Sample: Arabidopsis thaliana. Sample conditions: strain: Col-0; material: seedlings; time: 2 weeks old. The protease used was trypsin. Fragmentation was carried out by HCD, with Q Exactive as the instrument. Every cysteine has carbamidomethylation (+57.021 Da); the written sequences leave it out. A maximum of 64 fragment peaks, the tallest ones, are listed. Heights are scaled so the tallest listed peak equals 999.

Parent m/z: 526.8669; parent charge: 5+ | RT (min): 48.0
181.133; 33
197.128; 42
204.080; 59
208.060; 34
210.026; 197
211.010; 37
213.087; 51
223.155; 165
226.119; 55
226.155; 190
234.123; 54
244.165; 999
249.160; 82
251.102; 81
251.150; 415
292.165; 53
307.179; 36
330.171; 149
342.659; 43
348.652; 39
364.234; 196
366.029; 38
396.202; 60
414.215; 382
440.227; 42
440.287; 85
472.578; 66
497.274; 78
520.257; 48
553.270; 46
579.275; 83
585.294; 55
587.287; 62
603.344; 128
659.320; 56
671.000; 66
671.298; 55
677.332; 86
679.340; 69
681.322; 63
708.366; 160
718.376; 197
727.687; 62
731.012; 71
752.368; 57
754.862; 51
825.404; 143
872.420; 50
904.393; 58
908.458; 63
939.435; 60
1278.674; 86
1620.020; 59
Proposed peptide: YLHICANETIHGVEFKDYPVPK
Est. probability: 0.90
Molecular formula: C121H180N30O34S; Calculated mass: 2629.2999 Da; Mass error: -0.7 ppm; Backbone bonds with an ion: 10 of 21; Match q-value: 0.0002
Fragment assignments:
y2: 244.165
int LH: 251.150
b3: 414.215
y6: 718.376
int LHI: 364.234
y2-H2O: 226.155
int LH-CO: 223.155
y12 2+: 708.366
y5: 603.344
y11: 1278.674
y4: 440.287
a2: 249.160
y8 2+: 497.274
b18 3+: 731.012
y12 3+: 472.578
b3-H2O: 396.202
b13 2+: 754.862
b7: 872.420
int PV: 197.128